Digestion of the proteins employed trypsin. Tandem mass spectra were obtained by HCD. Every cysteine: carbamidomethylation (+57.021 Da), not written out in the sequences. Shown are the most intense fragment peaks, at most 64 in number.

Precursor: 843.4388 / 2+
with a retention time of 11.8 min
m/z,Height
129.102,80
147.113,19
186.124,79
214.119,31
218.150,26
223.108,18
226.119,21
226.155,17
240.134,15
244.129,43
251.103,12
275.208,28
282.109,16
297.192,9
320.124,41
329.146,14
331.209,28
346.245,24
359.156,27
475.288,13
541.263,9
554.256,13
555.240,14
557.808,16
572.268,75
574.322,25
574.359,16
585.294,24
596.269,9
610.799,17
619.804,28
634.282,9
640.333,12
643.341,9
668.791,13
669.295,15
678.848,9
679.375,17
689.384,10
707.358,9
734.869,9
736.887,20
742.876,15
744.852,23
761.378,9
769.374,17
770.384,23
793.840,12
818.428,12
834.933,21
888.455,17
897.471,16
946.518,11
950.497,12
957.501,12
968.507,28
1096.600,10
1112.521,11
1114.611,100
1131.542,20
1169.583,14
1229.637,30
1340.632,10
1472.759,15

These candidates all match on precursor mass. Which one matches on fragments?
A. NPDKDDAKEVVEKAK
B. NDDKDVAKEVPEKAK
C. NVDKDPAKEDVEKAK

Candidate C.

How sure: 99%
Annotated peaks:
  147.113 y1+
  218.150 y2+
  346.245 y3+
  475.288 y4+
  574.359 y5+
  689.384 y6+
  818.428 y7+
  946.518 y8+
  1114.611 y10+
  557.808 y10++
  1229.637 y11+
  679.375 y12++
  1472.759 y13+
  736.887 y13++
  214.119 b2+
  329.146 b3+
  572.268 b5+
  1112.521 b10+
  1340.632 b12+
  734.869 b13++
  770.384 b14++
  129.102 y1-H2O+
  1096.600 y10-H2O+
  554.256 b5-H2O+
  555.240 b5-NH3+
  761.378 b14-H2O++
  186.124 a2+
  834.933 prec-NH3++
  244.129 int. DK
  297.192 int. PAK
  359.156 int. DKD
  541.263 int. PAKED
  640.333 int. PAKEDV